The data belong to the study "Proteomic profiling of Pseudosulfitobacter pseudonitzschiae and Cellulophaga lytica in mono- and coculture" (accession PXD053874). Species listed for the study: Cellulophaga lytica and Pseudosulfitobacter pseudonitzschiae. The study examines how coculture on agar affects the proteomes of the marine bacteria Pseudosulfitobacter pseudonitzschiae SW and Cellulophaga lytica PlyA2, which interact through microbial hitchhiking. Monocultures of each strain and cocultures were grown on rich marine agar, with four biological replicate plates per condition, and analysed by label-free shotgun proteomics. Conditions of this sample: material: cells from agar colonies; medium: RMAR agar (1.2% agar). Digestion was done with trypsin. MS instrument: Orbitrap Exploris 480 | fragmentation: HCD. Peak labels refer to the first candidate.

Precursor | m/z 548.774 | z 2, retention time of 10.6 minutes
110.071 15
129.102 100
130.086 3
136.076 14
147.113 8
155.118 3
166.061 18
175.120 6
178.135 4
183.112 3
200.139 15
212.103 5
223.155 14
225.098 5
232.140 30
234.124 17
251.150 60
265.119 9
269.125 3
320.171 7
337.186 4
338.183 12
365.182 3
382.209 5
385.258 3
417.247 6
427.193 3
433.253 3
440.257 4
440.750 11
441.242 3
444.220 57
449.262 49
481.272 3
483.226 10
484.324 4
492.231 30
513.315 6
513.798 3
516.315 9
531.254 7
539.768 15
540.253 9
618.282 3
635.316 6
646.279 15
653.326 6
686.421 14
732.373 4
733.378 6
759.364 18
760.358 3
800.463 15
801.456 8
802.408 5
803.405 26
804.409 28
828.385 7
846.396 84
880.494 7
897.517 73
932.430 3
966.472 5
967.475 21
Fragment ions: 175.120 = y1 +R, 232.140 = y2 +G, 444.220 = y4 +PD, 646.279 = y6 +SD, 759.364 = y7 +I, 846.396 = y8 +S, 492.231 = y9^2 +H, 251.150 = b2 +LH, 338.183 = b3 +S, 653.326 = b6 +ISD, 427.193 = y4-NH3, 828.385 = y8-H2O, 483.226 = y9-H2O^2, 320.171 = b3-H2O, 433.253 = b4-H2O, 635.316 = b6-H2O, 732.373 = b7-H2O, 223.155 = a2, 539.768 = precursor-H2O^2, 225.098 = internal HS, 110.071 = immonium H
Interpretation: LHSISDPDGR (confident)
Modified residues: none | Elemental formula: C45H73N15O17 | Calculated mass: 1095.5309 Da | Bonds covered: 7 of 9 | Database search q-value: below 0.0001 | Precursor neutral mass: 1095.533 Da | Residues the ladder does not order: S5-D6, P7-D8
Likely also present: AKPNGIVNGVK/2 at m/z 548.83, with 147.113 = y1, 200.139 = b2, 417.247 = y4, 516.315 = y5, 686.421 = y7, 800.463 = y8, 897.517 = y9